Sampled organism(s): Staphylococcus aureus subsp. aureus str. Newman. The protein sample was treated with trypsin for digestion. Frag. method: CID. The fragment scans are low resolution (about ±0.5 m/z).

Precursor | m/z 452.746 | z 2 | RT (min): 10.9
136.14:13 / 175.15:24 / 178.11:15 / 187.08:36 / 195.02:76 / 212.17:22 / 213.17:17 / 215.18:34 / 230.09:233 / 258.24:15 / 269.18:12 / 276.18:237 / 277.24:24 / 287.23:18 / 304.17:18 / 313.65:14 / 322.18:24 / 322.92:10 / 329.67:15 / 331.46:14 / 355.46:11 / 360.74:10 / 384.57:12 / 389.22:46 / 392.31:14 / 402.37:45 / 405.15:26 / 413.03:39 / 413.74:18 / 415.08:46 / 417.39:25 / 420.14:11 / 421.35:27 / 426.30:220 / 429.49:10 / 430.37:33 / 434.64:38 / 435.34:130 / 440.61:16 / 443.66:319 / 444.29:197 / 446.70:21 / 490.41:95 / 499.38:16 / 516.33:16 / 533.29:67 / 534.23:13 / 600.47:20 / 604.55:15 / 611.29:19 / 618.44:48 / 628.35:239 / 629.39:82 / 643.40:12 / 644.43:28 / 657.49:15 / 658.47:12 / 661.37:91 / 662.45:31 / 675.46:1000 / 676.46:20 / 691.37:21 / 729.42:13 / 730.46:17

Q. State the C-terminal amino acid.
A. Arginine, written R.

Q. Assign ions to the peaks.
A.
- y1, 175.15
- b2-H2O, 212.17
- b2, 230.09
- y2, 276.18
- y3, 389.22
- y7^2, 402.37
- b4, 415.08
- precursor-H2O^2, 443.66
- y4, 490.41
- y5, 618.44
- y6, 675.46
- y6+i, 676.46

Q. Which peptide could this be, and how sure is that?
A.
* TQGQTLTR, 0.99

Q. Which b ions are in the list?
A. b2 and b4.

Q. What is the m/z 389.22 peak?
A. m/z 389.22 is due to y3, that is, the last 3 residues (LTR), charge 1+.